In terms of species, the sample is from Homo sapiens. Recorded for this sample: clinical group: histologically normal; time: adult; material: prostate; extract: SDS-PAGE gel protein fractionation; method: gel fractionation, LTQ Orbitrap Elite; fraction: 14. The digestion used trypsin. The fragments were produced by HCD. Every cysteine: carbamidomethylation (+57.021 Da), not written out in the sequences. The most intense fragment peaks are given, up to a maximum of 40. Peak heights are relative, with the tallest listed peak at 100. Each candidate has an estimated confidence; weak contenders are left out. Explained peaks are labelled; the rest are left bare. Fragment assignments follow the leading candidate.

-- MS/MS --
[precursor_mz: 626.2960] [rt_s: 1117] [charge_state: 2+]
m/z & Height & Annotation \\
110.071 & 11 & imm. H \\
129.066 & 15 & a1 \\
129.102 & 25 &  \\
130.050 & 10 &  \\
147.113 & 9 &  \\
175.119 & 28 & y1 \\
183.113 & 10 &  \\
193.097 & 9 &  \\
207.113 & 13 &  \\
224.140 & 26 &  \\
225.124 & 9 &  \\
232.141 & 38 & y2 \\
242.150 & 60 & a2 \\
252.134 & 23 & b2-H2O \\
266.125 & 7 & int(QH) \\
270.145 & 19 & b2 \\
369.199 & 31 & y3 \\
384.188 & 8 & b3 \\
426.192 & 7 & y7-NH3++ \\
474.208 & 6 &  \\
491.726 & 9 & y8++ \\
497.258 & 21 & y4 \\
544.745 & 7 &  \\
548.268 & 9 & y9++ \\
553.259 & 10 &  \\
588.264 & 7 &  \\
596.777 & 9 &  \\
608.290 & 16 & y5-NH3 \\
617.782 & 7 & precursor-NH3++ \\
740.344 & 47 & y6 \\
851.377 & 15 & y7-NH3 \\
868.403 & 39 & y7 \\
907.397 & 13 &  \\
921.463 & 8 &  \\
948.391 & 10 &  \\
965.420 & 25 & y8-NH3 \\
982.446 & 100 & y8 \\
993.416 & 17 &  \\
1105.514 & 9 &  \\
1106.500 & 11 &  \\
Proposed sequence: [+42.0106]-NLNQDQQHGR
Conf.: secure
Chemical formula: C49H78N20O19 | From protein: Semenogelin-1 (SEMG1, P04279) | Location: 272-281 | Neutral mass: 1250.577 Da